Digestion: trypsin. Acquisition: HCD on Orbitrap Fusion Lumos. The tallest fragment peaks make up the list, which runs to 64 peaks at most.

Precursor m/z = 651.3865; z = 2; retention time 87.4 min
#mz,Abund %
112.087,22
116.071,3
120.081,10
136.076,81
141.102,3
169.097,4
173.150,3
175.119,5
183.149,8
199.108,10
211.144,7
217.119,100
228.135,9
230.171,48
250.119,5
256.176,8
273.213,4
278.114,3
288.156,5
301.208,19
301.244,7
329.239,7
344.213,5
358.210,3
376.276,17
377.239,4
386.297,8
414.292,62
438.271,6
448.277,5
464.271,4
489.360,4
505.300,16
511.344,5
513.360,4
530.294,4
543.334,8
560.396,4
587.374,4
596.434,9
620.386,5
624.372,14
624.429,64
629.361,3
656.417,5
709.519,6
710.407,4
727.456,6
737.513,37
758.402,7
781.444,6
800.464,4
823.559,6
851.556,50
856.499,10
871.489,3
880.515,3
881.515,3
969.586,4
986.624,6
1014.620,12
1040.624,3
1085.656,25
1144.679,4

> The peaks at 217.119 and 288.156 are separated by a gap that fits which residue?
The peaks are 71.037 apart, matching alanine (A) with residue mass 71.037.

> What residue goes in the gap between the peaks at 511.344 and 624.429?
For a gap of 113.085, the match is leucine or isoleucine (L/I), with residue mass 113.084.

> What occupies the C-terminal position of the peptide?
Threonine, written T.

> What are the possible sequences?
(tmt)-ALPLLNYAPT
Confidence: 99%
Other contenders: none in contention

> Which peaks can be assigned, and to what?
y2+	217.119
y3+	288.156
b1+	301.208
b2+	414.292
b3+	511.344
b4+	624.429
b5+	737.513
b6+	851.556
b7+	1014.620
b8+	1085.656
y2-H2O+	199.108
a1+	273.213
a2+	386.297
a4+	596.434
a5+	709.519
a6+	823.559
a7+	986.624
int(AP-CO)	141.102
int(AP)	169.097
int(LP-CO)	183.149
int(LP)	211.144
int(LN)	228.135
int(NY-CO)	250.119
int(NY)	278.114
int(PLLN)	438.271
imm(Y)	136.076
cleaved tag	230.171

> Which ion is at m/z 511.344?
m/z 511.344: b3+, the first 3 residues (ALP), charge 1+.

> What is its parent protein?
Phycobilisome rod-core linker polypeptide (Synpcc7942_2030, Q31LK9), residues 2 to 11.

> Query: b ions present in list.
b1, b2, b3, b4, b5, b6, b7 and b8.

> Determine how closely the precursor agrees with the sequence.
Taking 651.3870 as the calculated m/z, the error equals -0.7 ppm.